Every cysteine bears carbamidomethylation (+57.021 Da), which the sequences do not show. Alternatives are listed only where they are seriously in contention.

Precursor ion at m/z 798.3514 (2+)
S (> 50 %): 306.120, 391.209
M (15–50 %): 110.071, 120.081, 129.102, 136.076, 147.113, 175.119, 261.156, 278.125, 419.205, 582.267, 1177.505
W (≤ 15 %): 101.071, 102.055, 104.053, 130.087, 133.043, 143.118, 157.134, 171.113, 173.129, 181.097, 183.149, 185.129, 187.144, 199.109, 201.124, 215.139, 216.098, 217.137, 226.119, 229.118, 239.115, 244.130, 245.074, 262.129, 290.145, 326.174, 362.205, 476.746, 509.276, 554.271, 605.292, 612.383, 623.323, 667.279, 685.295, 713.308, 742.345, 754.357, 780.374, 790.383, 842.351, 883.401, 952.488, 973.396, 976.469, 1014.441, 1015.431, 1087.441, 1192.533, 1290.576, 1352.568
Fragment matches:
147.113  y1 +K
261.156  y2 +N
362.205  y3 +T
509.276  y4 +F
623.323  y5 +N
754.357  y6 +M
883.401  y7 +E
1014.441  y8 +M
1177.505  y9 +Y
1290.576  y10 +I
306.120  b3 +(pyro)-QGH
419.205  b4 +I
582.267  b5 +Y
713.308  b6 +M
842.351  b7 +E
973.396  b8 +M
1087.441  b9 +N
129.102  y1-H2O
130.087  y1-NH3
244.130  y2-NH3
278.125  a3
391.209  a4
554.271  a5
216.098  internal TN
101.071  immonium Q
102.055  immonium E
104.053  immonium M
110.071  immonium H
120.081  immonium F
136.076  immonium Y
Top hit: (pyro)-QGHIYMEMNFTNK - high
Modifications: cyclisation to pyroglutamate on the N-terminus; Molecular formula: C70H102N18O21S2; Precursor error: -1.6 ppm; Bond coverage: 10 of 12; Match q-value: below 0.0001; Observed mass: 1594.688 Da; Order not fixed by the main ion series: Q1-H3

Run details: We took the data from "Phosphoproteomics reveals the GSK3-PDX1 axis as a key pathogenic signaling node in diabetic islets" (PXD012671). Species listed for the study: Homo sapiens and Mus musculus. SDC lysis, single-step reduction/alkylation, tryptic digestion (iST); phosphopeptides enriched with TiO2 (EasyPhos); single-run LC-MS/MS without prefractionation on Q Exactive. Recorded for this sample: material: pancreatic islets. For digestion, trypsin was used. MS instrument: Q Exactive | fragmentation: HCD.